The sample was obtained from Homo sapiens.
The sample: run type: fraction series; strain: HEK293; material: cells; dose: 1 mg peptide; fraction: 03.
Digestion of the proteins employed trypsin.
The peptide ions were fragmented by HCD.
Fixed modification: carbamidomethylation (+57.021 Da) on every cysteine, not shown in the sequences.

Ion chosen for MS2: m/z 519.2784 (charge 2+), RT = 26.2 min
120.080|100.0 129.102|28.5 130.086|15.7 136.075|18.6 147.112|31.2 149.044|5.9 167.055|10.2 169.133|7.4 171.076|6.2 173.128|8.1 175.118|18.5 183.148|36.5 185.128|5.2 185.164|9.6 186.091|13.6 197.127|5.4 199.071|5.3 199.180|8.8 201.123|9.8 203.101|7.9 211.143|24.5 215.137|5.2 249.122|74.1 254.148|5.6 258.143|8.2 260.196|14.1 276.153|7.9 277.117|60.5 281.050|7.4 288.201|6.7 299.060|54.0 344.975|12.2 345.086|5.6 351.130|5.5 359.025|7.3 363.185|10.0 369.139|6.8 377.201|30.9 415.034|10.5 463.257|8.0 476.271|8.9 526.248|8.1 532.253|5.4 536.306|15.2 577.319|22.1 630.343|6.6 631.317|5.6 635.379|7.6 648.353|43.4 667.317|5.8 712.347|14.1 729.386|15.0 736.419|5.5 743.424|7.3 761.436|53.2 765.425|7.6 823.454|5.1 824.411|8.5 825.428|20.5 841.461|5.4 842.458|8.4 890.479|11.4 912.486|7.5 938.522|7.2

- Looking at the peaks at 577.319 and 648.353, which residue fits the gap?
  gap=71.034; residue=alanine (A); residue mass=71.037

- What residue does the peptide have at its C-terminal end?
  K = lysine.

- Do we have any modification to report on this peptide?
  Yes, this peptide carries deamidation on Q2.

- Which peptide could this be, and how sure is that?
  FQ[+0.9840]IATVTEK (prob. 99%)

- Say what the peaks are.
  120.080 = imm(F); 249.122 = a2; 277.117 = b2; 761.436 = y7; 648.353 = y6; 147.112 = y1; 377.201 = y3; 129.102 = y1-18; 577.319 = y5; 130.086 = y1-17; 890.479 = y8; 201.123 = int TV; 476.271 = y4; 258.143 = y2-18; 173.128 = int TV-28; 276.153 = y2; 743.424 = y7-18; 630.343 = y6-18; 185.128 = int IA

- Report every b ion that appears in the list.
  b2.

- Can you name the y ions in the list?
  y1, y2, y3, y4, y5, y6, y7 and y8.